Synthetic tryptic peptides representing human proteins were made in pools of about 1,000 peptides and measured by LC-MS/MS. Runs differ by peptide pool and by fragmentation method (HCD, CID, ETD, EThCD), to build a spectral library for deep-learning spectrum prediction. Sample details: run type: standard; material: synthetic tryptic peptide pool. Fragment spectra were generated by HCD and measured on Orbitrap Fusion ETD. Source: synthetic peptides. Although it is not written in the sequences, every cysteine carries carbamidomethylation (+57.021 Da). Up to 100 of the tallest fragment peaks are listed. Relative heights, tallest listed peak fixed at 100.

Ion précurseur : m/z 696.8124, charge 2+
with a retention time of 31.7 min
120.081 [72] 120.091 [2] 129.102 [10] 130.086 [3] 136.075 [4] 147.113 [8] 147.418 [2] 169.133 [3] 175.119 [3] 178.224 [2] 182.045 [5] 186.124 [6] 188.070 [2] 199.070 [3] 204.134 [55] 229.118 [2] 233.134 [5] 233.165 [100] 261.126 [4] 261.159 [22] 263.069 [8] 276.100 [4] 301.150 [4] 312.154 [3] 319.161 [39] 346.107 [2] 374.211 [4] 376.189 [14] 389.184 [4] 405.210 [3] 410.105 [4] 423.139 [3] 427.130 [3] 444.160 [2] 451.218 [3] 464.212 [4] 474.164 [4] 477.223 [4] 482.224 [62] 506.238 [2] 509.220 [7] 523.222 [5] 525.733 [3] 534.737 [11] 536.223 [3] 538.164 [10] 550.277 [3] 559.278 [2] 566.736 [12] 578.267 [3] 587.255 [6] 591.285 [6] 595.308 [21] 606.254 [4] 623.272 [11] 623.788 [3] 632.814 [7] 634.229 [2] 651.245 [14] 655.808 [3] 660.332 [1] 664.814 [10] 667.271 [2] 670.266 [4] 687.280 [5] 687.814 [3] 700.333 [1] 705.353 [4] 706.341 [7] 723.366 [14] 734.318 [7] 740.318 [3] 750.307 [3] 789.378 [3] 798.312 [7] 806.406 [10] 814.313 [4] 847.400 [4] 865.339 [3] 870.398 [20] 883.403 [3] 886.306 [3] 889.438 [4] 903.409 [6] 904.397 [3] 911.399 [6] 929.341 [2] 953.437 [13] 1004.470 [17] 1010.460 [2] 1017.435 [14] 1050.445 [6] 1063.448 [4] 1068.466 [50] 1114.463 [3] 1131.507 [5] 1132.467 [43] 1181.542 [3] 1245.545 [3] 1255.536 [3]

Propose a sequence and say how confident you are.
FLDM[+15.9949]M[+15.9949]QIYDGK
Est. probability: 0.99
Not ruled out: none found

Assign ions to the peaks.
147.11 y1 | 204.13 y2 | 319.16 y3 | 482.22 y4 | 595.31 y5 | 723.37 y6 | 870.40 y7 | 1017.44 y8 | 509.22 y8(2+) | 1132.47 y9 | 566.74 y9(2+) | 1245.55 y10 | 623.27 y10(2+) | 261.16 b2 | 376.19 b3 | 523.22 b4 | 798.31 b6 | 911.40 b7 | 129.10 y1-H2O | 130.09 y1-NH3 | 186.12 y2-H2O | 301.15 y3-H2O | 464.21 y4-H2O | 705.35 y6-H2O | 706.34 y6-NH3 | 806.41 y7-CH4SO | 953.44 y8-CH4SO | 477.22 y8-CH4SO(2+) | 1068.47 y9-CH4SO | 1114.46 y9-H2O | 534.74 y9-CH4SO(2+) | 1181.54 y10-CH4SO | 591.29 y10-CH4SO(2+) | 606.25 b5-CH4SO | 734.32 b6-CH4SO | 847.40 b7-CH4SO | 1010.46 b8-CH4SO | 233.17 a2 | 883.40 a7 | 664.81 prec-CH4SO(2+) | 229.12 LD internal | 263.07 DM[+15.9949] internal | 276.10 M[+15.9949]Q internal | 389.18 M[+15.9949]QI internal | 405.21 QIY internal | 410.11 DM[+15.9949]M[+15.9949] internal | 423.14 M[+15.9949]M[+15.9949]Q internal | 536.22 M[+15.9949]M[+15.9949]QI internal | 538.16 DM[+15.9949]M[+15.9949]Q internal | 120.08 imm F | 136.08 imm Y